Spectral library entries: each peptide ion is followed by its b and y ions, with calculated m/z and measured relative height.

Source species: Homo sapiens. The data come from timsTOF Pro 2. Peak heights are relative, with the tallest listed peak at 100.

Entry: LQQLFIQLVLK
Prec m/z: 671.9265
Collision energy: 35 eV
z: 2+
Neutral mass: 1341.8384
Mass|Rel. Int. (%)|annotation
260.197|30|y2
359.265|48|y3
370.208|32|b3
472.349|51|y4
600.408|58|y5
630.361|18|b5
713.492|100|y6
743.445|43|b6
860.560|47|y7
973.644|25|y8
1101.703|62|y9
//

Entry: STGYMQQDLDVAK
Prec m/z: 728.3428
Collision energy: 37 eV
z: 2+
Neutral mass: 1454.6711
Mass|Rel. Int. (%)|annotation
409.172|17|b4
432.245|41|y4
540.212|45|b5
545.329|61|y5
660.356|58|y6
668.271|31|b6
788.415|44|y7
796.329|42|b7
916.473|77|y8
1047.514|84|y9
1210.577|100|y10
1267.599|45|y11
//

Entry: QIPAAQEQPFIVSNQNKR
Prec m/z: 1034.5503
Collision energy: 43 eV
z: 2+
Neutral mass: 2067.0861
Mass|Rel. Int. (%)|annotation
481.277|100|b5
609.336|48|b6
738.378|38|b7
746.390|16|y6
866.437|17|b8
958.543|16|y8
1110.558|22|b10
1202.664|41|y10
//